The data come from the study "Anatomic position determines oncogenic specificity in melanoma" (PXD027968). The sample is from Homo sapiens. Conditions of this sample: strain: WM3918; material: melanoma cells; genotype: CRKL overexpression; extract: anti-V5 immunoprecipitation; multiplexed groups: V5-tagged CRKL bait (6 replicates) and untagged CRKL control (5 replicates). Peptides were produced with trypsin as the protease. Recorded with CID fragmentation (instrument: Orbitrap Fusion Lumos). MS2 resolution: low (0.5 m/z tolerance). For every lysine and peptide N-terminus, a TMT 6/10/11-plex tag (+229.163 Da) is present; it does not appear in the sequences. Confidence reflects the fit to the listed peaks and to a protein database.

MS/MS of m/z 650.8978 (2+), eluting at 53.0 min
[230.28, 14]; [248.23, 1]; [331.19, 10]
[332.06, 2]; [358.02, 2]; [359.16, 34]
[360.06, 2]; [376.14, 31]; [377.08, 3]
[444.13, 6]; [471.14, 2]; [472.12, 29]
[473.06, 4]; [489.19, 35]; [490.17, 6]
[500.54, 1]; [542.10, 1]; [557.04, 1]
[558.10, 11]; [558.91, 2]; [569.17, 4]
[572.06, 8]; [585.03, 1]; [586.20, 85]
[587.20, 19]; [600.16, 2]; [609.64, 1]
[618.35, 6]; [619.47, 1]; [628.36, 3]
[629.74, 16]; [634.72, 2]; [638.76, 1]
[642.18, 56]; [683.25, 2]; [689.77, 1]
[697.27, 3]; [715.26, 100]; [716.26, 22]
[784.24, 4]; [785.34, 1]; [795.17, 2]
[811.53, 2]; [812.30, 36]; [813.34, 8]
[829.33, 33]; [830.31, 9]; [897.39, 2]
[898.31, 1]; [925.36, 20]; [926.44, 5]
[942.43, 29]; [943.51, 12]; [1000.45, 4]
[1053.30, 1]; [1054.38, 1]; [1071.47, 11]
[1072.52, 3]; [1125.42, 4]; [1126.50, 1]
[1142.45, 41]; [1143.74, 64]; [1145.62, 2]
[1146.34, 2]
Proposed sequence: LENEIPK
Match confidence: long shot
Alternatives: ELPENLK, long shot; QDLELPK, long shot
Another sequence also explains some of the peaks.
Precursor neutral mass: 1299.781 Da
Assigned peaks for the first candidate:
| m/z | ion |
|---|---|
| 715.26 | y4 |
| 586.20 | b3 or y3 |
| 642.18 | p-18(2+) |
| 812.30 | y5-17 |
| 829.33 | y5 |
| 376.14 | y1 |
| 472.12 | b2 |
| 716.26 | y4 iso1 |
| 925.36 | b6 |
| 558.10 | a3 |
| 830.31 | y5 iso1 |
| 813.34 | y5-17 iso1 |
| 444.13 | a2 |
| 926.44 | b6 iso1 |
| 569.17 | b3-17 |
| 377.08 | y1 iso1 |
| 897.39 | a6 |